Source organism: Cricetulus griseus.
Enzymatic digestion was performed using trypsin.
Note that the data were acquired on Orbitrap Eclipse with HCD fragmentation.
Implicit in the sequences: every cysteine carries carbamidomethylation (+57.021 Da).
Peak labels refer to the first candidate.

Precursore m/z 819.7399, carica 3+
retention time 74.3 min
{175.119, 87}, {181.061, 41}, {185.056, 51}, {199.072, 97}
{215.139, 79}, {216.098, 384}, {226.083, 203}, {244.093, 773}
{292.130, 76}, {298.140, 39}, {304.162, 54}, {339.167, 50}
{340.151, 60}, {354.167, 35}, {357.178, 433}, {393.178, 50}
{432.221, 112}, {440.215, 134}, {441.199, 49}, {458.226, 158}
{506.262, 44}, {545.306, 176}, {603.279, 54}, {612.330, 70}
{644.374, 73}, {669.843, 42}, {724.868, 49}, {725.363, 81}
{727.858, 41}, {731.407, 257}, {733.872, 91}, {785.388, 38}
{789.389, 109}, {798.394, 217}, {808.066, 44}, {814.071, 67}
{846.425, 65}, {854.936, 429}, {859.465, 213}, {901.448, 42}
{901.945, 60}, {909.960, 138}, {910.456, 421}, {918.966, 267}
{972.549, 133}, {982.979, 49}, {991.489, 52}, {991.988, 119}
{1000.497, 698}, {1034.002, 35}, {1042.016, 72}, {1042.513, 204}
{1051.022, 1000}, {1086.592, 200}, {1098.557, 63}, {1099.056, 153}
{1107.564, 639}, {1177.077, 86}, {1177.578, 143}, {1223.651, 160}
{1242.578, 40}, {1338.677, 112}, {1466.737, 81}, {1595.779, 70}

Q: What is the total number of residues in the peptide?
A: The peptide is 20 residues long.

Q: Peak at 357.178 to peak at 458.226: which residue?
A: The spacing of 101.048 matches threonine (T), whose residue mass is 101.048.

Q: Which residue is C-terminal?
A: R, that is, arginine.

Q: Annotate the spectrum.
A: 175.119 is y1, 304.162 is y2, 432.221 is y3, 545.306 is y4, 644.374 is y5, 731.407 is y6, 859.465 is y7, 972.549 is y8, 1086.592 is y9, 1223.651 is y10, 612.330 is y10(2+), 1338.677 is y11, 669.843 is y11(2+), 1466.737 is y12, 733.872 is y12(2+), 1595.779 is y13, 798.394 is y13(2+), 854.936 is y14(2+), 918.966 is y15(2+), 1000.497 is y16(2+), 1051.022 is y17(2+), 1107.564 is y18(2+), 244.093 is b2, 357.178 is b3, 458.226 is b4, 724.868 is y12-H2O(2+), 725.363 is y12-NH3(2+), 789.389 is y13-H2O(2+), 846.425 is y14-NH3(2+), 909.960 is y15-H2O(2+), 910.456 is y15-NH3(2+), 991.988 is y16-NH3(2+), 1042.016 is y17-H2O(2+), 1042.513 is y17-NH3(2+), 1098.557 is y18-H2O(2+), 1099.056 is y18-NH3(2+), 226.083 is b2-H2O, 339.167 is b3-H2O, 340.151 is b3-NH3, 440.215 is b4-H2O, 441.199 is b4-NH3, 603.279 is b5-H2O, 216.098 is a2, 814.071 is p-NH3(3+), 215.139 is int. LT, 292.130 is int. YQ, 393.178 is int. TYQ, 506.262 is int. LTYQ

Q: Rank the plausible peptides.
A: NELTYQLEQDHNLQSVLQER - 99%

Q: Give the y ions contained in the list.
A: y1, y2, y3, y4, y5, y6, y7, y8, y9, y10, y11, y12, y13, y14, y15, y16, y17 and y18.

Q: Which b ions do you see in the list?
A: b2, b3 and b4.